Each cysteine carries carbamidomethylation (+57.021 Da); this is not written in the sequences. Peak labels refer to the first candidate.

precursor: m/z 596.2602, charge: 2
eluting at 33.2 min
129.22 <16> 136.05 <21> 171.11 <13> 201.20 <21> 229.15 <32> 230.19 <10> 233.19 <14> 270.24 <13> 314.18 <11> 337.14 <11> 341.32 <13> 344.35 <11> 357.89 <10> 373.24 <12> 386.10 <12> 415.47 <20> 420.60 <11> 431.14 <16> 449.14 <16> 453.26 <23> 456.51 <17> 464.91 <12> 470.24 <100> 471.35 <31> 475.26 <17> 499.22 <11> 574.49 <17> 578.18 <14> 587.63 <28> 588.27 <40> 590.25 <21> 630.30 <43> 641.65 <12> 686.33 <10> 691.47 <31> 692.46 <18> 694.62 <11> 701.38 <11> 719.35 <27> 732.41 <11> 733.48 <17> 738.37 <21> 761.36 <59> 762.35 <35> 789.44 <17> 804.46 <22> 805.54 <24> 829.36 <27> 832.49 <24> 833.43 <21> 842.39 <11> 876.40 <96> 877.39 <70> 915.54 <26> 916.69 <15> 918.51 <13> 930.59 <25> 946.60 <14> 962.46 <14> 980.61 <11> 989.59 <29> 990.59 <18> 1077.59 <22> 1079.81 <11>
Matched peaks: 373.24 is y3 | 470.24 is y4 | 630.30 is y5 | 761.36 is y6 | 876.40 is y7 | 989.59 is y8 | 431.14 is b4 | 453.26 is y4-17 | 471.35 is y4 iso1 | 762.35 is y6 iso1 | 990.59 is y8 iso1
Putative peptide: SDIDMCPPTR
How sure: secure, 99%
Theoretical neutral mass: 1190.5060 Da; Precursor mass error: -0.1 ppm; Bonds covered: 6 of 9; Neutral mass: 1190.506 Da

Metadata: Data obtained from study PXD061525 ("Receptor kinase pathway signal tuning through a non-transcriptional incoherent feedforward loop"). Species: Arabidopsis thaliana. Conditions of this sample: treatment: CLE45 peptide; material: roots; dose: 20 nM; time: 3 h treatment; extract: anti-GFP immunoprecipitate, gel lane 15-250 kDa. Proteolysis was carried out with trypsin. Acquisition was done on Orbitrap Fusion. The fragment scans are low resolution (about ±0.5 m/z).